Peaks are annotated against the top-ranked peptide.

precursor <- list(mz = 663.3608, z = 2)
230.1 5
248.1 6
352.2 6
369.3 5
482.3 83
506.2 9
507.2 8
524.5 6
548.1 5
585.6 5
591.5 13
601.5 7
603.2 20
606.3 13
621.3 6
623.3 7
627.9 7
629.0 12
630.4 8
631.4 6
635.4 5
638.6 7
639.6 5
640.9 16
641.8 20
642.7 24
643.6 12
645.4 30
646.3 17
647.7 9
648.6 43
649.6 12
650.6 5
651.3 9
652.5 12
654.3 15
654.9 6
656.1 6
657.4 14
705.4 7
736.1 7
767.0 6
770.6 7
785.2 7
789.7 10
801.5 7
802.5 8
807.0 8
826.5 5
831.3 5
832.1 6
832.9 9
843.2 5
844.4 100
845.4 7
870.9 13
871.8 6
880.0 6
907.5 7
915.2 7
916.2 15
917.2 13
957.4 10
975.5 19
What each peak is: 369.3 [y3] | 482.3 [y4] | 844.4 [b5] | 957.4 [b6] | 352.2 [y3-NH3] | 907.5 [y7-NH3] | 826.5 [b5-H2O] | 654.3 [prec-H2O^2+] | 845.4 [b5 13C]
Best match: (tmt)-TAVC(nem)DIPPR
Certainty: 80%
Alternative assignments: none

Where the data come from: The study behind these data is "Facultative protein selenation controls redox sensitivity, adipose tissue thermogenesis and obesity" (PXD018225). Source organism: Mus musculus. The protease here was trypsin. Run on LTQ Orbitrap Velos, fragmented with CID. Low-resolution MS/MS; allow 0.5 m/z on fragment masses.